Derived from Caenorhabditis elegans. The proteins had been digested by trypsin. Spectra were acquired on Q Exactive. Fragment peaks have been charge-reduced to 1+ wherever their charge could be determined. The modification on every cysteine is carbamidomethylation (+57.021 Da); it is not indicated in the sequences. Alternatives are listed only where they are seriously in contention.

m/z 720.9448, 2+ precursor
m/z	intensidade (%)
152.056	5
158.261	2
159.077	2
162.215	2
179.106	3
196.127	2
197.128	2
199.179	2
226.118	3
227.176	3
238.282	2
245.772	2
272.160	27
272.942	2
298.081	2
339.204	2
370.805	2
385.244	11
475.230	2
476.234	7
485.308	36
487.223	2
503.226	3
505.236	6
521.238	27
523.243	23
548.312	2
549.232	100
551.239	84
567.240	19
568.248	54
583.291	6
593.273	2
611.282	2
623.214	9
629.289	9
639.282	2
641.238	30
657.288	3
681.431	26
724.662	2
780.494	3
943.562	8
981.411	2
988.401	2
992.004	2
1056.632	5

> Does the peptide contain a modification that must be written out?
Negative.

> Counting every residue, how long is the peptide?
13 residues long.

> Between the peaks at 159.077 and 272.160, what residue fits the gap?
The gap equals 113.083 and corresponds to leucine or isoleucine (L/I), which has a residue mass of 113.084.

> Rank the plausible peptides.
SAIIIYVPVPQLK (99%)

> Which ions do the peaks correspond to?
485.31 -> y4, 681.43 -> y6 +PV, 780.49 -> y7 +V, 943.56 -> y8 +Y, 1056.63 -> y9 +I, 159.08 -> b2 +SA, 272.16 -> b3 +I, 385.24 -> b4 +I, 339.20 -> int(PQL)

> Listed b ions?
b2, b3 and b4.

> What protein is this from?
Small ribosomal subunit protein eS7 (rps-7, Q23312), residues 57 to 69.

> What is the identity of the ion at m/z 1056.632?
Assignment for m/z 1056.632: y9, i.e. the last 9 residues (IYVPVPQLK), charge 1+.

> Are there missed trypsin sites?
No missed sites.